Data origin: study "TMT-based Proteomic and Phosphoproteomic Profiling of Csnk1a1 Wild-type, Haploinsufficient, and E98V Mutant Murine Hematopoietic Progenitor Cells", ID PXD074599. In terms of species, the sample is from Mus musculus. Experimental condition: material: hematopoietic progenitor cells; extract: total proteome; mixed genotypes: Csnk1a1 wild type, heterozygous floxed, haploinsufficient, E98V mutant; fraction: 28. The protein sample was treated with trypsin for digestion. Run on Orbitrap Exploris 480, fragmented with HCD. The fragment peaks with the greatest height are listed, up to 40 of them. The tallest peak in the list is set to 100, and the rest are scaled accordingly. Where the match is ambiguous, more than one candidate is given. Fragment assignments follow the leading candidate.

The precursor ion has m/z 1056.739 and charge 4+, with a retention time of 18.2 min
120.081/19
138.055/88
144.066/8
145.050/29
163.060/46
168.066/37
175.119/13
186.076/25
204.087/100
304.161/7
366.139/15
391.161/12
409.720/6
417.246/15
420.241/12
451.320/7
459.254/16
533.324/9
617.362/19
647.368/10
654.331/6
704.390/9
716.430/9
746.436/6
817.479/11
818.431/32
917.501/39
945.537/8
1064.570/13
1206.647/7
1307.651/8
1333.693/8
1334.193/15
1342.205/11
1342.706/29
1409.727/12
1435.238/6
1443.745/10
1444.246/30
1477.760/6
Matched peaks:
y1 175.119
y2 304.161
y3 417.246
y5 617.362
y6 716.430
y7 817.479
y8 945.537
y10 1206.647
b1 420.241
b2 533.324
b3 647.368
b4 704.390
b5 818.431
b6 917.501
b7 1064.570
b9 1307.651
b11 1477.760
oxonium HexNAc fragment 138.055
oxonium HexNAc fragment 144.066
oxonium HexNAc-2H2O 168.066
oxonium HexNAc-H2O 186.076
oxonium HexNAc 204.087
oxonium HexHexNAc 366.139
Y0++ 1342.205
Y1++ 1443.745
int FQD 391.161
imm. F 120.081
Y0++ M+1 1342.706
Y1++ M+1 1444.246
Hits:
1) [TMTpro]-DLNGNVFQDAVFN[Glycan:HexNAc2Hex7]QTVTVIER [0.90]
Modifications: a TMTpro tag on the N-terminus and an N-glycan of composition HexNAc2Hex7 on N13; Monoisotopic mass: 4222.9223 Da; Cleavages seen: 16 of 20; Protein match: Translocon-associated protein subunit alpha (Ssr1, Q9CY50); Taxon: Mus musculus; Neutral mass: 4222.927 Da